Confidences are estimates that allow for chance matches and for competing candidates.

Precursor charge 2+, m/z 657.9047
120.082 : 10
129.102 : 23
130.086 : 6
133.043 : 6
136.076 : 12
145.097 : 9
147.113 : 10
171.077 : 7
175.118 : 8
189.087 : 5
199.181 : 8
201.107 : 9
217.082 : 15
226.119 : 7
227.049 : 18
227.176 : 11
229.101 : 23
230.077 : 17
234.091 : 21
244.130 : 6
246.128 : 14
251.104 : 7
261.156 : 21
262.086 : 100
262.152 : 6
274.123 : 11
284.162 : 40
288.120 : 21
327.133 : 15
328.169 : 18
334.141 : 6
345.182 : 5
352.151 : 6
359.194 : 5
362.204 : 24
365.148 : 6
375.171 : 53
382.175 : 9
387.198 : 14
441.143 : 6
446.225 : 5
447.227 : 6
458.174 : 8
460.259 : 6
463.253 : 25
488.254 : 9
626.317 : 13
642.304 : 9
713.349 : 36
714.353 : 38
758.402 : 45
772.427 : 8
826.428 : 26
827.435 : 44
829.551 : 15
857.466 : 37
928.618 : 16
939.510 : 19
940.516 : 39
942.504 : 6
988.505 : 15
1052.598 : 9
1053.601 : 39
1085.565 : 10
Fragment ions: 129.10 y1-H2O+, 130.09 y1-NH3+, 147.11 y1+, 189.09 a2+, 217.08 b2+, 288.12 b3+, 829.55 y7+, 928.62 y8+
Best candidate: SEAVVAVLLTK(+57.02)K [very weak]
Precursor neutral mass: 1313.795 Da

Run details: The sample was obtained from Mus musculus. The sample: material: liver; extract: carbamyl-lysine peptide immunoenrichment. The digesting enzyme was trypsin. The peptide ions were fragmented by HCD; the mass spectrometer was Orbitrap Fusion Lumos.